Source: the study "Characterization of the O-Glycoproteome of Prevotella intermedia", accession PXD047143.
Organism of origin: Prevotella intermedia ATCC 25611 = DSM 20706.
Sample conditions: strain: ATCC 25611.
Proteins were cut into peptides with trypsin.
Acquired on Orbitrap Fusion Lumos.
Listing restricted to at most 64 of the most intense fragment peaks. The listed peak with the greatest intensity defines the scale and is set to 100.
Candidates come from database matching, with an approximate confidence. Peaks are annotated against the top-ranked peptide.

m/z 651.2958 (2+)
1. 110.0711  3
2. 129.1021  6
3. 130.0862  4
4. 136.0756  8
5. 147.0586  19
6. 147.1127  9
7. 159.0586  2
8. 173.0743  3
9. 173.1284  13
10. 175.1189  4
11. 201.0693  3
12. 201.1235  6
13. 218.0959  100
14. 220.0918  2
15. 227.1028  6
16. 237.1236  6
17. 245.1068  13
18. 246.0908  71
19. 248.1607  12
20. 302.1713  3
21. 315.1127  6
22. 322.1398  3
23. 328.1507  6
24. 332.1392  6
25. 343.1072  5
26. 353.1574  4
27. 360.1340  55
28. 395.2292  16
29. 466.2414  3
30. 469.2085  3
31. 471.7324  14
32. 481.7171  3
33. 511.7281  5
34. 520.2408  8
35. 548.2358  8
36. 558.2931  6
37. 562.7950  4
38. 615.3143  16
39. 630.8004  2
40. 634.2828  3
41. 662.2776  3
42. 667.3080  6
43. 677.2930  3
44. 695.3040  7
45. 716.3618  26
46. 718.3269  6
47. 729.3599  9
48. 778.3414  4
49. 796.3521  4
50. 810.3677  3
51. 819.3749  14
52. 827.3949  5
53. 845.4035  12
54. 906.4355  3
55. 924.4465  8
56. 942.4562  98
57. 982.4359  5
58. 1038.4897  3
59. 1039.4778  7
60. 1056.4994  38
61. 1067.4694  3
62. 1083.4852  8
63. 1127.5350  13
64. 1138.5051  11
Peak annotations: y1 +K = 147.1127; y2 +T = 248.1607; y3 +F = 395.2292; y4 +Y = 558.2931; y5 +G = 615.3143; y6 +T = 716.3618; y7 +E = 845.4035; y8 +P = 942.4562; y8^2 = 471.7324; y9 +N = 1056.4994; y10 +A = 1127.5350; b2 +[+43.0058]-MA = 246.0908; b3 +N = 360.1340; y1-18 = 129.1021; y1-17 = 130.0862; y7-18 = 827.3949; y8-18 = 924.4465; y9-18 = 1038.4897; y9-17 = 1039.4778; y9-17^2 = 520.2408; b3-17 = 343.1072; a1 = 147.0586; a2 = 218.0959; a3 = 332.1392; int(PE) = 227.1028; int(TGY) = 322.1398; int(PET) = 328.1507; int(TGYF) = 469.2085; int(PETGY) = 548.2358; int(PETGYF) = 695.3040; Y immonium = 136.0756
Candidate sequences:
- [+43.0058]-MANPETGYFTK - more likely than not
Precursor neutral mass: 1300.577 Da